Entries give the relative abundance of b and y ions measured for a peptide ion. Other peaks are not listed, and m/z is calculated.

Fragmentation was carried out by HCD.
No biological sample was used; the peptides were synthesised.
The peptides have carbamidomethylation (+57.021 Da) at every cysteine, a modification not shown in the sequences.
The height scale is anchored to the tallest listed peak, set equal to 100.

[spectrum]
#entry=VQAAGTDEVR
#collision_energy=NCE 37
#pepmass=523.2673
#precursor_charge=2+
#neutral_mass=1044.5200
#m/z (Th),relative abundance,annotation
175.119,14,y1
228.134,48,b2
274.187,23,y2
299.171,15,b3
403.230,19,y3
518.257,7,y4
619.305,6,y5
676.326,29,y6
747.363,36,y7
818.400,100,y8
946.459,3,y9

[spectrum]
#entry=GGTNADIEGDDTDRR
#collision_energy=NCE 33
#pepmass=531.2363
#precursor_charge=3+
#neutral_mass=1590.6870
#m/z (Th),relative abundance,annotation
115.050,5,b2
166.114,23,y2(2+)
175.119,13,y1
216.098,17,b3
274.151,22,y4(2+)
330.141,2,b4
331.220,35,y2
331.664,31,y5(2+)
389.178,3,y6(2+)
401.178,4,b5
417.689,44,y7(2+)
446.247,1,y3
482.210,51,y8(2+)
538.752,100,y9(2+)
547.295,7,y4
596.265,92,y10(2+)
631.784,77,y11(2+)
662.322,4,y5
688.805,46,y12(2+)
739.329,5,y13(2+)
834.370,2,y7

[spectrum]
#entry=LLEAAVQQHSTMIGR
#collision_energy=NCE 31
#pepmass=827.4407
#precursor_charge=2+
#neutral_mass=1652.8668
#m/z (Th),relative abundance,annotation
175.119,11,y1
227.175,64,b2
232.140,38,y2
345.224,16,y3
356.218,35,b3
401.205,2,y7(2+)
427.255,24,b4
476.265,13,y4
498.292,32,b5
529.264,6,y9(2+)
577.313,20,y5
578.798,17,y10(2+)
597.361,13,b6
614.317,21,y11(2+)
649.835,33,y12(2+)
664.345,56,y6
714.357,29,y13(2+)
725.419,5,b7
770.899,13,y14(2+)
801.404,74,y7
853.478,4,b8
929.462,61,y8
990.537,5,b9
1057.521,100,y9
1077.569,3,b10
1156.589,58,y10
1178.616,3,b11
1227.626,40,y11
1298.663,25,y12
1309.657,3,b12
1422.741,3,b13
1427.706,26,y13
1479.762,1,b14

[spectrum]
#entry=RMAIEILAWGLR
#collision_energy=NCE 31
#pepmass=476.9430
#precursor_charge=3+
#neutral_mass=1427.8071
#m/z (Th),relative abundance,annotation
175.119,14,y1
345.224,27,y3
359.186,3,b3
472.270,16,b4
531.304,58,y4
601.313,92,b5
602.341,100,y5
714.397,78,b6
715.425,58,y6
827.481,16,b7
828.509,11,y7
898.518,11,b8

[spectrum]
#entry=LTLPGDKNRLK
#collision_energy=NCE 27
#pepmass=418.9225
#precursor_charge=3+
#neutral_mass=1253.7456
#m/z (Th),relative abundance,annotation
215.139,10,b2
329.722,1,y5(2+)
415.746,3,y7(2+)
464.272,100,y8(2+)
520.814,41,y9(2+)
530.341,2,y4
571.338,29,y10(2+)
658.436,3,y5
830.484,3,y7
927.537,7,y8

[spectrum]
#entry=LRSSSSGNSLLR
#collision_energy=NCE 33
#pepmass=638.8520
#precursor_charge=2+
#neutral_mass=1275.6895
#m/z (Th),relative abundance,annotation
175.119,85,y1
270.192,24,b2
288.203,8,y2
357.224,5,b3
395.196,4,b8(2+)
401.287,5,y3
438.712,16,b9(2+)
444.257,2,b4
488.319,5,y4
495.254,3,b10(2+)
531.289,4,b5
582.310,13,y11(2+)
602.362,4,y5
659.383,13,y6
675.342,3,b7
746.416,15,y7
789.385,11,b8
833.448,17,y8
876.417,24,b9
920.480,22,y9
989.501,41,b10
1007.512,100,y10
1102.585,33,b11

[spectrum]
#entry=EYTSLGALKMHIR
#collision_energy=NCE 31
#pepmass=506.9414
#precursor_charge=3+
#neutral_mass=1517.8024
#m/z (Th),relative abundance,annotation
175.119,15,y1
213.135,1,y3(2+)
278.655,2,y4(2+)
288.203,6,y2
293.113,4,b2
342.702,8,y5(2+)
399.244,11,y6(2+)
425.262,15,y3
434.763,9,y7(2+)
463.274,100,y8(2+)
519.816,55,y9(2+)
556.302,33,y4
563.332,68,y10(2+)
613.856,75,y11(2+)
684.397,22,y5
695.387,4,y12(2+)
797.481,10,y6
868.519,4,y7
925.540,13,y8
1038.624,2,y9

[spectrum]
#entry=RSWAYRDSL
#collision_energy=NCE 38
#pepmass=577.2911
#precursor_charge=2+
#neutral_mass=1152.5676
#m/z (Th),relative abundance,annotation
132.102,25,y1
219.134,32,y2
410.714,33,b6(2+)
430.220,24,b3
468.228,92,b7(2+)
490.262,15,y4
501.257,100,b4
511.744,42,b8(2+)
653.325,19,y5
664.320,79,b5
724.362,33,y6
910.442,55,y7
997.474,76,y8

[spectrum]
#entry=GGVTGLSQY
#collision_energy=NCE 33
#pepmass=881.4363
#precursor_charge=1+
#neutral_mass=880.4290
#m/z (Th),relative abundance,annotation
182.081,8,y1
214.119,27,b3
310.140,44,y2
315.166,53,b4
372.188,100,b5
397.172,48,y3
485.272,97,b6
510.256,11,y4
567.277,7,y5
572.304,38,b7
668.325,23,y6
700.362,12,b8

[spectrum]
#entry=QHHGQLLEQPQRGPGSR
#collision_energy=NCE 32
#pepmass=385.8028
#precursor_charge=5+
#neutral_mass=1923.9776
#m/z (Th),relative abundance,annotation
175.119,11,y1
230.606,4,b4(2+)
262.151,2,y2
285.491,14,y8(3+)
294.635,11,b5(2+)
315.178,10,y6(2+)
319.172,9,y3
328.177,7,y9(3+)
351.178,25,b6(2+)
371.192,6,y10(3+)
379.207,27,y7(2+)
403.184,3,b3
407.720,13,b7(2+)
416.225,7,y4
427.733,100,y8(2+)
460.205,6,b4
472.241,5,b8(2+)
473.247,20,y5
588.264,15,b5
701.348,11,b6
814.432,3,b7

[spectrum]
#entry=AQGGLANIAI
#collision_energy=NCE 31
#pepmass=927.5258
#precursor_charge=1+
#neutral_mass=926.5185
#m/z (Th),relative abundance,annotation
200.103,20,b2
257.124,27,b3
314.146,30,b4
427.230,80,b5
498.267,36,b6
612.310,46,b7
725.394,100,b8
796.431,38,b9